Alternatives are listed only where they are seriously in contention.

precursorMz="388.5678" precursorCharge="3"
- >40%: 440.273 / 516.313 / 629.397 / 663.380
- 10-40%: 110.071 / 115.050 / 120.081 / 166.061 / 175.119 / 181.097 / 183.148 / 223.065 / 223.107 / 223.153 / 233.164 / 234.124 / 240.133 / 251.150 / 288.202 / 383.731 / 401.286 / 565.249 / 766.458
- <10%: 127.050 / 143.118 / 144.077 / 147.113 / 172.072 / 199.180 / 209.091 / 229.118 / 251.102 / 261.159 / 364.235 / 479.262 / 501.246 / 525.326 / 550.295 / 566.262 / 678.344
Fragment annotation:
y1 175.119
y2 288.202
y3 401.286
y4 516.313
y5 629.397
y6 766.458
y6(2+) 383.731
y7(2+) 440.273
y9(2+) 525.326
b2 172.072
a2 144.077
internal LH-28 223.153
internal ID 229.118
internal LH 251.150
internal LLH 364.235
internal LHID 479.262
imm H 110.071
Ranked matches:
1. NGLLHIDLLR	confident
Mods: none; Calculated monoisotopic mass: 1162.6822 Da; Share of listed intensity explained: 61%; Backbone bonds with an ion: 9 of 9; Precursor neutral mass: 1162.682 Da; Order not fixed by the main ion series: none

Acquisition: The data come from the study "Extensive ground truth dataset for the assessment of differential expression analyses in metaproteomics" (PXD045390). Proteins were cut into peptides with trypsin. Fragmentation was carried out by HCD, with Orbitrap Exploris 480 as the instrument.